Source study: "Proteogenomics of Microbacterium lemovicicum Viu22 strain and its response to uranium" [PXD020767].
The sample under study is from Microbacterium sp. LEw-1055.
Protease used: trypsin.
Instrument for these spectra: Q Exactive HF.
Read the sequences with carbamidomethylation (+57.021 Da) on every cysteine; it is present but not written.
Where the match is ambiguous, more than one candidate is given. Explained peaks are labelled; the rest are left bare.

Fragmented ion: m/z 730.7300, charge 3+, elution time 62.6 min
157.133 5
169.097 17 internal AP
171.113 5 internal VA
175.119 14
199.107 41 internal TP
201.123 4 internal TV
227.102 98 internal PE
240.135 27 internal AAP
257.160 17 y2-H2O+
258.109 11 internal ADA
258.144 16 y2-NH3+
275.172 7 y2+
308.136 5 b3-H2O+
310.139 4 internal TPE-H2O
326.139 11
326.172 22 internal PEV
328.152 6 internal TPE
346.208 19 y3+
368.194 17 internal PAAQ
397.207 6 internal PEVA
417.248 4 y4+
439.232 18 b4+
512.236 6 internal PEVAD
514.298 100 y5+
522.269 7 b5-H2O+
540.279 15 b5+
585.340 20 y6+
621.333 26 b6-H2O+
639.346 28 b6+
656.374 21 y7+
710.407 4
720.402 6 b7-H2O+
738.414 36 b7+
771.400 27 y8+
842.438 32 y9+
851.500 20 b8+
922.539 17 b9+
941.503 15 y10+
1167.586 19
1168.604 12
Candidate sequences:
1. TSHITVVLATPEVADAAPAAQK (99%)
Formula: C96H160N26O32 | Calculated mass: 2189.1692 Da | Explained intensity: 92% | Backbone bonds with an ion: 15 of 21 | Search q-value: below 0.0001